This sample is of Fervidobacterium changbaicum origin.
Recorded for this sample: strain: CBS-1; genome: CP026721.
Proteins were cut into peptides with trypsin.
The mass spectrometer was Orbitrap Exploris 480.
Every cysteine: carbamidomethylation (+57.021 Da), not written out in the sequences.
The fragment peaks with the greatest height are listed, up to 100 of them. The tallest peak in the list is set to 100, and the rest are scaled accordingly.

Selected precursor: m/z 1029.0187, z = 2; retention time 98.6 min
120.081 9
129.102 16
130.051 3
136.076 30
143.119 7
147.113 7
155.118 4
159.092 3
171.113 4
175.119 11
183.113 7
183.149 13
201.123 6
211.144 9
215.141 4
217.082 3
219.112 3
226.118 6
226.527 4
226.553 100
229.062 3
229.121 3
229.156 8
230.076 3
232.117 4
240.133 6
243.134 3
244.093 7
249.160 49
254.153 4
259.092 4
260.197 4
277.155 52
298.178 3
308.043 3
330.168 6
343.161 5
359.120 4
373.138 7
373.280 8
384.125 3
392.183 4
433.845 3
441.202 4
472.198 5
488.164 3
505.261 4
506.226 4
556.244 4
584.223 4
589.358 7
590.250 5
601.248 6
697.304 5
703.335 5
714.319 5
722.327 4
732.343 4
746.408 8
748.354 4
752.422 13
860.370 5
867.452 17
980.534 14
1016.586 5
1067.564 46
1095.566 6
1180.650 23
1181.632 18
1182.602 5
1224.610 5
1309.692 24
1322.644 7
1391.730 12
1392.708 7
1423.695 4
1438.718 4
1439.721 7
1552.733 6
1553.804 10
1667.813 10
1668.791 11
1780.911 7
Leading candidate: IYLDNEEISLDYSELLK, 99%
Modifications: none | Theoretical neutral mass: 2056.0252 Da | Mass error: -1.2 ppm | Intensity explained: 52% | Bonds covered: 13 of 16 | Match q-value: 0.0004 | Protein match: Glycoside hydrolase family 65 protein (CBS1_05475, A0AAE5XAZ7) | Species: Fervidobacterium changbaicum
Peak labels:
mz,ion
129.102,y1-H2O
136.076,immonium Y
147.113,y1
183.113,int IS-H2O
201.123,int IS
215.141,int EI-CO
217.082,int SE
229.121,int LD
230.076,int DN
243.134,int EI
244.093,int NE
249.160,a2
259.092,int EE
260.197,y2
277.155,b2
330.168,int EIS
343.161,int LDN
359.120,int DNE
373.138,int NEE
373.280,y3
392.183,int YLD
488.164,int DNEE
505.261,b4
506.226,int YLDN
589.358,y5
748.354,b6
752.422,y6
860.370,b7-NH3
867.452,y7
980.534,y8
1067.564,y9
1180.650,y10
1309.692,y11
1667.813,y14
1780.911,y15